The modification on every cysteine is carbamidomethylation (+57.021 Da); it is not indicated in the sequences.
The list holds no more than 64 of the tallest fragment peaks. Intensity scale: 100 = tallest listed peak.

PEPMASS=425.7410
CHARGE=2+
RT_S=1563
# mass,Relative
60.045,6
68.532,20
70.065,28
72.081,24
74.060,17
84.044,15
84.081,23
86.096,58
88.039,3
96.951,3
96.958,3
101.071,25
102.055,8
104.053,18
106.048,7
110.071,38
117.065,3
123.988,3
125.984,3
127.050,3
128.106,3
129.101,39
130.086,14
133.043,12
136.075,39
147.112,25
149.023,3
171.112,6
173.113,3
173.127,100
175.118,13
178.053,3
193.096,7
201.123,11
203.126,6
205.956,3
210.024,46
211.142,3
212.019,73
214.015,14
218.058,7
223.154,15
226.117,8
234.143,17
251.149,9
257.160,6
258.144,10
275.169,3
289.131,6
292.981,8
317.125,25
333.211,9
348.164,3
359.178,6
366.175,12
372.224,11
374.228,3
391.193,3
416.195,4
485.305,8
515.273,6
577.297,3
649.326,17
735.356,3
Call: HIDPIQK
Certainty: 95%
Formula: C38H63N11O11
Calculated mass: 849.4709 Da
Error: -4.0 ppm
Intensity explained: 36%
Backbone bonds with an ion: 4 of 6
Precursor neutral mass: 849.467 Da
Stretches of unproven order: H1-I2, P4-I5
Interpreted peaks:
86.096 immonium L/I
129.101 y1-H2O
110.071 immonium H
70.065 immonium P
147.112 y1
101.071 immonium Q
84.081 immonium K-NH3
84.044 immonium Q-NH3
223.154 a2
130.086 y1-NH3
366.175 b3
258.144 y2-NH3
251.149 b2
485.305 y4
257.160 y2-H2O
348.164 b3-H2O
275.169 y2
88.039 immonium D

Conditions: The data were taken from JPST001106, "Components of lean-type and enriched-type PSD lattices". Conditions of this sample: organism: Rattus norvegicus. The digest was prepared with trypsin. For these measurements the instrument was Q Exactive and fragmentation was done by HCD.